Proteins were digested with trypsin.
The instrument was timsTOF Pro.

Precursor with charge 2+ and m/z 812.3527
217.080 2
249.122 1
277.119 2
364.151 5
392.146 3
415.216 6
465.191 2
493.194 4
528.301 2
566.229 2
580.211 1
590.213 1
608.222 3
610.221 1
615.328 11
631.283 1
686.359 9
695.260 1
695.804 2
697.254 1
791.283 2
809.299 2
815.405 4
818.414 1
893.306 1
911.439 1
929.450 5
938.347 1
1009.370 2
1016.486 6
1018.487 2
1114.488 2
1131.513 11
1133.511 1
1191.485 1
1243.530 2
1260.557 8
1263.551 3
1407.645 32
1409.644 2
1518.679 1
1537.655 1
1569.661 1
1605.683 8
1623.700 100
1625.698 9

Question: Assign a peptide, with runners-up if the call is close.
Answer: {"SEFEDSNEASLHMK": "99%"}

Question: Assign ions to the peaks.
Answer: {"415.216": "y3", "528.301": "y4", "615.328": "y5", "686.359": "y6", "815.405": "y7", "929.450": "y8", "1016.486": "y9", "1131.513": "y10", "1260.557": "y11", "1407.645": "y12", "217.080": "b2", "364.151": "b3", "493.194": "b4", "608.222": "b5", "695.260": "b6", "809.299": "b7", "938.347": "b8", "1009.370": "b9", "911.439": "y8-H2O", "1114.488": "y10-NH3", "1243.530": "y11-NH3", "695.804": "y12-NH3²⁺", "1518.679": "y13-H2O", "590.213": "b5-H2O", "791.283": "b7-H2O", "1191.485": "b11-H2O", "1623.700": "precursor", "249.122": "internal-EF-CO", "277.119": "internal-EF", "392.146": "internal-FED"}

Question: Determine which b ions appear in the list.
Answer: b2, b3, b4, b5, b6, b7, b8 and b9.

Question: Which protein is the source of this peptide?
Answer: TonB-dependent receptor (BKM63_07530, A0A1J7CMA9), residues 370 to 383; the same sequence is also encoded elsewhere (other genes: 1).

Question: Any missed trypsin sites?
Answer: Count: 0.

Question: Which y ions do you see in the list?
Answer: y3, y4, y5, y6, y7, y8, y9, y10, y11 and y12.